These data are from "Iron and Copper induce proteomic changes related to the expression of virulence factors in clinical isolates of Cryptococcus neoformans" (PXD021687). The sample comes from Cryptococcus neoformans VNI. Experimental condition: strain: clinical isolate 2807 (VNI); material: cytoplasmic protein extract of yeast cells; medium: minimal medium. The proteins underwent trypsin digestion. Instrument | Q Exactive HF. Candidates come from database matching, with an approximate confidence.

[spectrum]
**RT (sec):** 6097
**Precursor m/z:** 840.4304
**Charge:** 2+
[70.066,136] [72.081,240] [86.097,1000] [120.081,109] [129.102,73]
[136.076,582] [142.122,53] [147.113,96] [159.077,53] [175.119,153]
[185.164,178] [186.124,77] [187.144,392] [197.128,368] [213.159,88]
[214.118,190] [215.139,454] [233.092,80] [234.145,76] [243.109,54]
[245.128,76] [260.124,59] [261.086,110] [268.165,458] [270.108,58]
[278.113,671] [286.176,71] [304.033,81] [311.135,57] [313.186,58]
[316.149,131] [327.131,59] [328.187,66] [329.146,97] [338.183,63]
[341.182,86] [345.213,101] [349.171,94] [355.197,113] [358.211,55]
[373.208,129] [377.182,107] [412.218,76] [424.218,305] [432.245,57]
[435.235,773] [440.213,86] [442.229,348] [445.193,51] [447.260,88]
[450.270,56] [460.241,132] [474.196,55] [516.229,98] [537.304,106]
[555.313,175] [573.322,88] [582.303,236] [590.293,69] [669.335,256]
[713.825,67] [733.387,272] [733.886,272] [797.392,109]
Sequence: ITASSIYFQSFPYR
Conf.: fairly high
Theoretical neutral mass: 1678.8355 Da; Bonds covered: 11 of 13; Protein: Serine hydroxymethyltransferase (CNAG_04601, J9VY95); Protein positions: 175-188; Protein's organism: Cryptococcus neoformans; Order taken from the database: I1-T2, Y7-F8
Labelled peaks: {"86.097": "imm(L/I)", "435.235": "y3", "136.076": "imm(Y)", "268.165": "b3-H2O", "215.139": "b2", "187.144": "a2", "197.128": "b2-H2O", "442.229": "b5-H2O", "669.335": "y5", "582.303": "y4", "555.313": "b6-H2O", "175.119": "y1", "70.066": "imm(P)", "460.241": "b5", "373.208": "b4", "355.197": "b4-H2O", "120.081": "imm(F)", "797.392": "y6", "345.213": "a4", "573.322": "b6", "245.128": "int(FP)", "286.176": "b3", "338.183": "y2", "260.124": "int(TAS)", "432.245": "a5", "159.077": "int(AS)"}